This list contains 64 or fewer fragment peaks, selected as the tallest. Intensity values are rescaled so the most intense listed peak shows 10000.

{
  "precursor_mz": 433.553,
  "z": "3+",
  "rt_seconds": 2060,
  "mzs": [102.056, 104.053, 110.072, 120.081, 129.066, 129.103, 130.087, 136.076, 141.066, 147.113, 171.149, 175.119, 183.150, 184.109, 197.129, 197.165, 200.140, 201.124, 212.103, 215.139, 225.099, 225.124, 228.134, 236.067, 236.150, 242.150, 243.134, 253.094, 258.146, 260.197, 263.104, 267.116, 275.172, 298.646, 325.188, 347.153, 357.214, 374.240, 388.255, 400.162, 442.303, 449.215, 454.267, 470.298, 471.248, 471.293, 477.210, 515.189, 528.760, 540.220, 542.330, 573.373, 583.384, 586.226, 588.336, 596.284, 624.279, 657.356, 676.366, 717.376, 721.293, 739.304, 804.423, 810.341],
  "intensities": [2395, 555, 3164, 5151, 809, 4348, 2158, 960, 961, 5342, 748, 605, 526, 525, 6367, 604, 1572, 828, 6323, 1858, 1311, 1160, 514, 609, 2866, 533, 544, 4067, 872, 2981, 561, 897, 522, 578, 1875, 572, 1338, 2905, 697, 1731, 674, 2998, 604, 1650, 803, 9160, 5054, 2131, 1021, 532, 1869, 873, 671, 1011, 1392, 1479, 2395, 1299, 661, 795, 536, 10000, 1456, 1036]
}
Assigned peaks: 739.304 [b6-18], 471.293 [y4], 212.103 [int(PN)], 147.113 [y1], 120.081 [imm F], 477.210 [b4-18], 129.103 [y1-18], 253.094 [int(DH)], 110.072 [imm H], 260.197 [y2], 374.240 [y3], 236.150 [y4^2], 102.056 [a1], 624.279 [b5-18], 130.087 [y1-17], 515.189 [int(DHFD)], 325.188 [int(PNI)], 542.330 [y5], 215.139 [a2], 400.162 [int(DHF)], 200.140 [int(NI-28)], 804.423 [y7], 357.214 [y3-17], 225.099 [int(DH-28)], 657.356 [y6], 225.124 [b2-18], 810.341 [b7-18], 528.760 [y9^2], 471.248 [y8^2], 454.267 [y4-17], 263.104 [int(FD)], 243.134 [b2], 184.109 [int(PN-28)], 228.134 [int(NI)]
Candidate peptides:
1) ELDHFDAPNIK: very strong, 99%
Calculated monoisotopic mass: 1297.6303 Da
Matched intensity: 74%
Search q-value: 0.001
From protein: Spectrin alpha chain, non-erythrocytic 1-like (LOC116308157, A0A6P8J9G7)
Residues: 749-759
Observed mass: 1297.637 Da
Peptide ends: one end was not made by the enzyme

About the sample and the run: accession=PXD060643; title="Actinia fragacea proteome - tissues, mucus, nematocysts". The analysed material came from Actinia fragacea. Experimental condition: extract: SDT buffer protein extract, trypsin digest. Protease for the digest: trypsin. MS2 spectra: HCD, acquired on Q Exactive HF.